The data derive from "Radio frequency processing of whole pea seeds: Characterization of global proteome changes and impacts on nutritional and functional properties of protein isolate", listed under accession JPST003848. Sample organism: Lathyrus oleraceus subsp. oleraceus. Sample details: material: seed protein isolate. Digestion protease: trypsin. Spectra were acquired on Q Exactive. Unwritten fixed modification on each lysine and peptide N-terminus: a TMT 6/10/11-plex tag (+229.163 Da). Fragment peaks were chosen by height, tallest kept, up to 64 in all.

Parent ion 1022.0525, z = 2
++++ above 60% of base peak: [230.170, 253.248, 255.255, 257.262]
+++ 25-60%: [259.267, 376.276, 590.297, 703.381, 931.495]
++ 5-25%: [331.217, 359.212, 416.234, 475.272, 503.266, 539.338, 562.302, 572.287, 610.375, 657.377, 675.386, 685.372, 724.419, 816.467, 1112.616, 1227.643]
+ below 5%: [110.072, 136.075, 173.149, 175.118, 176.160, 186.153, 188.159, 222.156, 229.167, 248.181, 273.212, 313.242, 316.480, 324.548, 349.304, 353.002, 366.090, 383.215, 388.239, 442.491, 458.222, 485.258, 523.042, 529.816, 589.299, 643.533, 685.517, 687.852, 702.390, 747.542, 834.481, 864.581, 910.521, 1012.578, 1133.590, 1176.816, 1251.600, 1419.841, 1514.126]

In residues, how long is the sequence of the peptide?
The peptide has 15 residues.

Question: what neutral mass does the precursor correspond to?
First m/z − 1.00728, then × 2: 2042.090 Da.

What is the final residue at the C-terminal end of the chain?
The residue is lysine (K).

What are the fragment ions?
376.276 -> y1; 539.338 -> y2; 610.375 -> y3; 724.419 -> y4; 910.521 -> y6; 1112.616 -> y8; 1227.643 -> y9; 359.212 -> b1; 416.234 -> b2; 503.266 -> b3; 590.297 -> b4; 703.381 -> b5; 816.467 -> b6; 931.495 -> b7; 1133.590 -> b9; 485.258 -> b3-H2O; 572.287 -> b4-H2O; 685.372 -> b5-H2O; 331.217 -> a1; 388.239 -> a2; 475.272 -> a3; 562.302 -> a4; 675.386 -> a5; 136.075 -> Y immonium; 230.170 -> tag ion

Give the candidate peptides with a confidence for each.
EGSSIIN[+0.9840]TTSVNAYK (0.99)

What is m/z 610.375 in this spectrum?
The peak at m/z 610.375 is assigned to y3, which represents the last 3 residues (AYK), charge 1+.

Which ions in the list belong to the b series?
b1, b2, b3, b4, b5, b6, b7 and b9.

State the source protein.
Glucose and ribitol dehydrogenase (KIW84_064039, A0A9D5A5M3, Pisum sativum), residues 279 to 293; it is shared, with other genes numbering 1.